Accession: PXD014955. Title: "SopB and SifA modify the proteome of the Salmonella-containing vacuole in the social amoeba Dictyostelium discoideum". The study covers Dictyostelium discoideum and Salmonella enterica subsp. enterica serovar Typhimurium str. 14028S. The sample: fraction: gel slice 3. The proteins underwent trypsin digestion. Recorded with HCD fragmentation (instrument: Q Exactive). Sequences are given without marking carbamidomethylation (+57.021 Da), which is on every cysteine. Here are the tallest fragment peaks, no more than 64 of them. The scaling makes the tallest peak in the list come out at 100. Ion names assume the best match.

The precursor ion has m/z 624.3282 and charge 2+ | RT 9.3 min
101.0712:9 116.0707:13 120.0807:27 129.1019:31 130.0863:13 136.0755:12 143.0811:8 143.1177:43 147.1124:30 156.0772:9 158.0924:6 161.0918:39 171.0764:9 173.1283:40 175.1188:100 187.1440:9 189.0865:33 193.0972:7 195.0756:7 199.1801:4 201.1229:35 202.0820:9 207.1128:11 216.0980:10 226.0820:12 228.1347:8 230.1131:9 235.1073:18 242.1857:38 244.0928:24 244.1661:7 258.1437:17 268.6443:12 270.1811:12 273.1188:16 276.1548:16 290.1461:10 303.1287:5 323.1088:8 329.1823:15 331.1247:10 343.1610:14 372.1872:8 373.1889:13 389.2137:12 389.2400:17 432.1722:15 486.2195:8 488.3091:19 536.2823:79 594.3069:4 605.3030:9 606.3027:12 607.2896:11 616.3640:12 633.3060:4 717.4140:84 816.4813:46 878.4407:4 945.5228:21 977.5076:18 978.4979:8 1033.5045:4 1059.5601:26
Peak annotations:
147.11 y1 +K
276.15 y2 +E
389.24 y3 +I
488.31 y4 +V
616.36 y5 +Q
717.41 y6 +T
816.48 y7 +V
945.52 y8 +E
1059.56 y9 +N
189.09 b2 +TS
303.13 b3 +N
432.17 b4 +E
129.10 y1-18
130.09 y1-17
258.14 y2-18
171.08 b2-18
161.09 a2
329.18 VTQ internal
331.12 SNE internal
343.16 NEV internal
101.07 Imm-Q
Top candidate: TSNEVTQVIEK
Estimated confidence: very strong
Mods: none
Chemical formula: C52H90N14O21
Calculated mass: 1246.6405 Da
Error: +1.1 ppm
Explained intensity: 40%
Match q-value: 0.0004
Protein match: Proliferation-associated protein A (prlA, Q1ZXG4)
Species: Dictyostelium discoideum
Measured neutral mass: 1246.642 Da
Residues the ladder does not order: T1-S2